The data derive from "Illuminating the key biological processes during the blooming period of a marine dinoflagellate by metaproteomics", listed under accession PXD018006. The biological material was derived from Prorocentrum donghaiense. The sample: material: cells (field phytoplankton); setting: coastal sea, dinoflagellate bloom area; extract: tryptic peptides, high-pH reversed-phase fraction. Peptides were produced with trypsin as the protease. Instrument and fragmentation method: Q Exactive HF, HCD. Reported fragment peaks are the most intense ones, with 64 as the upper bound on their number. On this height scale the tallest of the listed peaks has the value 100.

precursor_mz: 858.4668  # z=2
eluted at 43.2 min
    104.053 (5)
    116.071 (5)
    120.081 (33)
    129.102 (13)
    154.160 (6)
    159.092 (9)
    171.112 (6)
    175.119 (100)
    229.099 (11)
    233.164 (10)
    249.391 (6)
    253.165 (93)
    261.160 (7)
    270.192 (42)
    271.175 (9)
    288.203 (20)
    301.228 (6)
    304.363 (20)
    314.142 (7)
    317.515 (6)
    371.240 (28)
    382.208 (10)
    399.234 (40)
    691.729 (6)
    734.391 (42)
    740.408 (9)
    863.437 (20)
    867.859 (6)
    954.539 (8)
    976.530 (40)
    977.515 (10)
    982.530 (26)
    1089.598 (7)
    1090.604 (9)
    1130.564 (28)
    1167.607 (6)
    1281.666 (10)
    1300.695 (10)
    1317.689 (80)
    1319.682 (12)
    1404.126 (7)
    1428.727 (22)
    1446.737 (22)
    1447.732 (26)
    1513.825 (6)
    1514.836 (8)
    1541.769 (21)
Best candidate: IREPMILEANNFLR (99%)
PTMs: none | Theoretical neutral mass: 1714.9189 Da | Mass error: +0.1 ppm | Matched intensity: 79% | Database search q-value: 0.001 | Residues whose order the peaks leave open: I1-R2, P4-M5, A9-N10
Matched peaks:
ion	m/z
y1	175.119
y2	288.203
y6	734.391
y7	863.437
y8	976.530
y9	1089.598
y11	1317.689
y12	1446.737
b2	270.192
b3	399.234
b6	740.408
b8	982.530
b10	1167.607
b11	1281.666
b12	1428.727
y2-NH3	271.175
b2-NH3	253.165
b3-NH3	382.208
a3	371.240
a8	954.539
int(PM)	229.099
int(FL-CO)	233.164
int(FL)	261.160
immonium M	104.053
immonium F	120.081
y9 isotope	1090.604
y12 isotope	1447.732